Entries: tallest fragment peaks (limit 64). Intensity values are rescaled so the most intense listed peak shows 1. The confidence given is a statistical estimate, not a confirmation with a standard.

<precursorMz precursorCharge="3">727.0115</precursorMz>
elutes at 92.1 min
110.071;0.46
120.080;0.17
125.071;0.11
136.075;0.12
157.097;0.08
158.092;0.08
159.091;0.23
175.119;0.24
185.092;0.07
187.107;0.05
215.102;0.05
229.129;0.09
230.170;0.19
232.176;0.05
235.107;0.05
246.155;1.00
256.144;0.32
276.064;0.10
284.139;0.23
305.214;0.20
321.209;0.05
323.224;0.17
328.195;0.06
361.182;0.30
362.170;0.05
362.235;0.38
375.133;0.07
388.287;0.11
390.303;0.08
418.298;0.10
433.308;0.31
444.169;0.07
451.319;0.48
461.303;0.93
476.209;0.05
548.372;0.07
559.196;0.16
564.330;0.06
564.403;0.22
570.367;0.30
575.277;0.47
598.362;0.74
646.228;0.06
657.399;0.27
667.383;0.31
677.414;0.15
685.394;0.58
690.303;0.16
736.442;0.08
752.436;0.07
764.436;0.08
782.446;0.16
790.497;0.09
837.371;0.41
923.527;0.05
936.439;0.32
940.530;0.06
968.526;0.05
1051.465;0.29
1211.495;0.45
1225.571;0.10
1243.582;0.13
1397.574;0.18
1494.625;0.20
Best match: (+304.21)-GVHSPWC(+57.02)DVFDVDDAR
Match confidence: 0.99
Molecular formula: C89[13C]7H140N24[15N]2O30S; Calculated monoisotopic mass: 2178.0125 Da; Cleavages seen: 15 of 15; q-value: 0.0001; Measured neutral mass: 2178.013 Da; Order not fixed by the main ion series: none
Peak assignments:
immonium H	110.071
immonium F	120.080
int(SP-CO)	157.097
y1-NH3	158.092
immonium W	159.091
y1	175.119
int(SP)	185.092
int(DV-CO)	187.107
int(DV)	215.102
y2-NH3	229.129
y2	246.155
int(PW-CO)	256.144
int(C(+57.02)D)	276.064
int(PW)	284.139
whole tag	305.214
y3	361.182
int(DVF)	362.170
b1	362.235
int(C(+57.02)DV)	375.133
a2	433.308
int(PWC(+57.02))	444.169
b2	461.303
y4	476.209
int(PWC(+57.02)D)	559.196
a3	570.367
y5	575.277
b3	598.362
a4	657.399
b4-H2O	667.383
b4	685.394
y6	690.303
b5-H2O	764.436
b5	782.446
y7	837.371
y8	936.439
a6	940.530
b6	968.526
y9	1051.465
y10	1211.495
b8-H2O	1225.571
b8	1243.582
y11	1397.574
y12	1494.625

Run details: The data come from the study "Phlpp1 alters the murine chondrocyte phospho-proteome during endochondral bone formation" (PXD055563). The specimen is from Mus musculus. Recorded for this sample: material: chondrocytes; extract: total protein (unenriched); fraction: 10. Enzyme used for proteolysis: trypsin. Instrument of acquisition: Orbitrap Fusion Lumos.